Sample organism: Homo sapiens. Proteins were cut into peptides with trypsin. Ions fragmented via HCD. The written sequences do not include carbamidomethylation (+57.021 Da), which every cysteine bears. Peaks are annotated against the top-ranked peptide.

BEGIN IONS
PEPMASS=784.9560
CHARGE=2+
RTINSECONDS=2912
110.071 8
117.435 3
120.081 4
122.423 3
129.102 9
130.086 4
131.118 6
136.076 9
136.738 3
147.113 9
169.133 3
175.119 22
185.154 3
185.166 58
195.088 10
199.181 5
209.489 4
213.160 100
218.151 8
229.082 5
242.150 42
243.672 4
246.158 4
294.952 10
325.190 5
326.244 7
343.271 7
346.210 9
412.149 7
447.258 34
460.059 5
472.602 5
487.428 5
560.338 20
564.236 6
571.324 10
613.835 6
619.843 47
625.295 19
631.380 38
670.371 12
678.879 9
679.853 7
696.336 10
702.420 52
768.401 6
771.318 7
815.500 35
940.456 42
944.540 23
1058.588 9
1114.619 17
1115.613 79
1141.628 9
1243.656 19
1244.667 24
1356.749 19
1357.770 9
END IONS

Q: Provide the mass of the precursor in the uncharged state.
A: The m/z less the proton mass (1.00728), all multiplied by 2, is 1567.897 Da.

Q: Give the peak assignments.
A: 147.113 y1+, 218.151 y2+, 346.210 y3+, 447.258 y4+, 560.338 y5+, 631.380 y6+, 702.420 y7+, 815.500 y8+, 944.540 y9+, 1058.588 y10+, 1115.613 y11+, 1243.656 y12+, 1356.749 y13+, 678.879 y13++, 213.160 b2+, 326.244 b3+, 129.102 y1-H2O+, 130.086 y1-NH3+, 670.371 y13-NH3++, 185.166 a2+, 242.150 int(LQ), 1244.667 y12+ 13C

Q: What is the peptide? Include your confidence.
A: {"IVLQGNQ[+0.9840]LAALTQAK": 0.95, "IVLQGN[+0.9840]QLAALTQAK": 0.05}

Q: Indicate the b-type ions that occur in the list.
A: b2 and b3.

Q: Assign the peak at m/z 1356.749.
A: The peak at m/z 1356.749 is y13+: the last 13 residues (LQGNQLAALTQAK), charge 1+.